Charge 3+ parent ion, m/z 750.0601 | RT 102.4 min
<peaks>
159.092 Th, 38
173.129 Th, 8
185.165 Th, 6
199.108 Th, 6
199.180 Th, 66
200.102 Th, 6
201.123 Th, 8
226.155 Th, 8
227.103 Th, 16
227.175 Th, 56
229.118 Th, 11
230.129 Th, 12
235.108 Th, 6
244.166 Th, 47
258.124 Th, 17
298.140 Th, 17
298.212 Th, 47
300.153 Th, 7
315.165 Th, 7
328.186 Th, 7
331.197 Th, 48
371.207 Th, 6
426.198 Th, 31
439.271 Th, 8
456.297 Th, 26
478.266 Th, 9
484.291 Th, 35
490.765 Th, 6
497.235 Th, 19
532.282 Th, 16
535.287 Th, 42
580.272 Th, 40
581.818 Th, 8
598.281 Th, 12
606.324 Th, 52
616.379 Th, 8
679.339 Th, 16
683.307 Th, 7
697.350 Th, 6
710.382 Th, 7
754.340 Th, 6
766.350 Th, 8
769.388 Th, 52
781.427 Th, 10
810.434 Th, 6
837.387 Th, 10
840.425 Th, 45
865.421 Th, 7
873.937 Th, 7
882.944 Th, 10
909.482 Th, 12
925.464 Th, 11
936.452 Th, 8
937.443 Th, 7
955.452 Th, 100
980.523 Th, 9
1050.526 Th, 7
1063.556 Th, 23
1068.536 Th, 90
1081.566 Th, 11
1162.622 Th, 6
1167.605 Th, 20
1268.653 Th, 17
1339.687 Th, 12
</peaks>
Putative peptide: LIAWPEAQATVLDAYAGFSPK, probability 99%
Molecular formula: C106H158N24O30 | Monoisotopic mass: 2247.1576 Da | Bonds covered: 17 of 20 | Protein: Oligoendopeptidase, pepF/M3 family (Pden_1832, A1B335) | Organism: Paracoccus denitrificans | Residues whose order the peaks leave open: P5-E6, P20-K21
Assigned peaks:
W immonium: 159.092
TV-CO internal: 173.129
PE-CO internal: 199.108
a2: 199.180
AQ internal: 200.102
TV internal: 201.123
y2-H2O: 226.155
PE internal: 227.103
b2: 227.175
LD internal: 229.118
AW-CO internal: 230.129
AY internal: 235.108
y2: 244.166
AW internal: 258.124
PEA internal: 298.140
b3: 298.212
LDA internal: 300.153
VLD internal: 328.186
y3: 331.197
IAW internal: 371.207
PEAQ internal: 426.198
a4: 456.297
y4: 478.266
b4: 484.291
PEAQA internal: 497.235
y5: 535.287
PEAQAT internal: 598.281
y6: 606.324
b6: 710.382
y7: 769.388
b7: 781.427
y8: 840.425
y17-H2O^2: 873.937
y17^2: 882.944
b8: 909.482
y9-H2O: 937.443
y9: 955.452
b9: 980.523
y10-H2O: 1050.526
b10-H2O: 1063.556
y10: 1068.536
b10: 1081.566
b11-H2O: 1162.622
y11: 1167.605
y12: 1268.653
y13: 1339.687

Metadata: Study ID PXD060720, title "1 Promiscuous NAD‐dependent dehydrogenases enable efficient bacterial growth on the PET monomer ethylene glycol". The sample material stems from Paracoccus denitrificans SD1. The sample: material: cells. Protein cleavage by trypsin. Instrument: Orbitrap Exploris 480; fragmentation: HCD.